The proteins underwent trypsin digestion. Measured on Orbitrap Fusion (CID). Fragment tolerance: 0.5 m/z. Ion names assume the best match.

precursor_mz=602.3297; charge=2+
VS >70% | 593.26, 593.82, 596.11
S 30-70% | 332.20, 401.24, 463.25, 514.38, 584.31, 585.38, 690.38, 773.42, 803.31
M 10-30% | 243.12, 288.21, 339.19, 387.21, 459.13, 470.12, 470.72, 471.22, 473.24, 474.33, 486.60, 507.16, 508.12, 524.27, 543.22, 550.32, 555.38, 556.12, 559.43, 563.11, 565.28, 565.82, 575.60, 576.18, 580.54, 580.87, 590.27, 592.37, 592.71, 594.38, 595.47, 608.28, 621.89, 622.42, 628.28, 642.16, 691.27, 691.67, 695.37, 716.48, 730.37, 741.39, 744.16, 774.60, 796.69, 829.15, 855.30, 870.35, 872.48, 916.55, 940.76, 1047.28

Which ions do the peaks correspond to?
332.20: y3 +GQK
463.25: y4 +M
690.38: y6 +NL
803.31: y7 +L
916.55: y8 +L
524.27: y9(2+) +M
288.21: b3 +GVM
401.24: b4 +L
514.38: b5 +L
628.28: b6 +N
741.39: b7 +L
872.48: b8 +M
593.26: precursor-H2O(2+)
691.27: y6 isotope

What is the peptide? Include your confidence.
GVMLLNLMGQK
Confidence: 99%
Other candidates: none found

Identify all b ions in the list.
b3, b4, b5, b6, b7 and b8.

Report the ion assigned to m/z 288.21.
m/z 288.21 is b3: the first 3 residues (GVM), charge 1+.

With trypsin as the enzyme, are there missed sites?
Count: 0.